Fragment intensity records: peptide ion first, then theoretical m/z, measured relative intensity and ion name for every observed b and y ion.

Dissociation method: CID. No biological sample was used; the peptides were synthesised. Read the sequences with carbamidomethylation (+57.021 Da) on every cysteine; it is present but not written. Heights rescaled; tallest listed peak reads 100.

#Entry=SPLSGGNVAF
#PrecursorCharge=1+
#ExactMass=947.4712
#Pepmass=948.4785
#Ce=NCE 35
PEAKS
298.176 / 2% (b3)
385.208 / 2% (b4)
442.230 / 2% (b5)
450.235 / 1% (y4)
499.251 / 2% (b6)
564.278 / 5% (y6)
613.294 / 14% (b7)
651.310 / 13% (y7)
712.362 / 100% (b8)
764.394 / 7% (y8)
783.400 / 69% (b9)
861.446 / 2% (y9)
$$$$

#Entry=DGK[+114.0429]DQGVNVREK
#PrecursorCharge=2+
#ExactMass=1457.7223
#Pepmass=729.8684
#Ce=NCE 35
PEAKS
276.155 / 2% (y2)
358.154 / 3% (b6++)
415.194 / 18% (b3)
432.257 / 11% (y3)
514.244 / 2% (b9++)
522.775 / 4% (y9++)
530.221 / 36% (b4)
531.325 / 10% (y4)
592.294 / 1% (b10++)
643.844 / 14% (y10++)
645.368 / 26% (y5)
656.816 / 6% (b11++)
658.279 / 5% (b5)
672.355 / 100% (y11++)
715.301 / 2% (b6)
744.436 / 6% (y6)
801.458 / 18% (y7)
814.369 / 8% (b7)
928.412 / 2% (b8)
929.516 / 54% (y8)
1027.480 / 8% (b9)
1044.543 / 11% (y9)
1183.581 / 5% (b10)
1312.624 / 2% (b11)
$$$$

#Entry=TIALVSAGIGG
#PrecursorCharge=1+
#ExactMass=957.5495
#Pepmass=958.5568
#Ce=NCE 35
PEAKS
461.235 / 5% (y6)
498.329 / 5% (b5)
560.304 / 2% (y7)
585.361 / 4% (b6)
656.398 / 7% (b7)
673.388 / 4% (y8)
713.419 / 23% (b8)
744.425 / 4% (y9)
826.503 / 100% (b9)
883.525 / 39% (b10)
$$$$

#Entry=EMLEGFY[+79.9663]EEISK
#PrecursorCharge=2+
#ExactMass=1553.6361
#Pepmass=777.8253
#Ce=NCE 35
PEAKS
234.145 / 2% (y2)
261.090 / 6% (b2)
347.229 / 16% (y3)
374.174 / 4% (b3)
424.676 / 2% (y6++)
476.271 / 6% (y4)
498.210 / 6% (y7++)
503.217 / 12% (b4)
526.720 / 5% (y8++)
560.238 / 4% (b5)
591.242 / 28% (y9++)
605.314 / 16% (y5)
647.784 / 37% (y10++)
707.307 / 16% (b6)
713.304 / 39% (y11++)
848.344 / 47% (y6)
950.337 / 15% (b7)
995.412 / 19% (y7)
1052.434 / 100% (y8)
1079.379 / 5% (b8)
1181.476 / 22% (y9)
1208.422 / 47% (b9)
1294.560 / 8% (y10)
1321.506 / 5% (b10)
1408.538 / 13% (b11)
1425.601 / 1% (y11)
$$$$

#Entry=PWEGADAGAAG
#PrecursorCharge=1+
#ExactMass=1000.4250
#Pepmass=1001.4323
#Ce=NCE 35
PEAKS
284.139 / 3% (b2)
413.182 / 16% (b3)
470.203 / 11% (b4)
541.241 / 20% (b5)
589.258 / 5% (y8)
656.267 / 74% (b6)
718.300 / 9% (y9)
727.305 / 30% (b7)
784.326 / 16% (b8)
855.363 / 68% (b9)
904.380 / 4% (y10)
926.400 / 100% (b10)
$$$$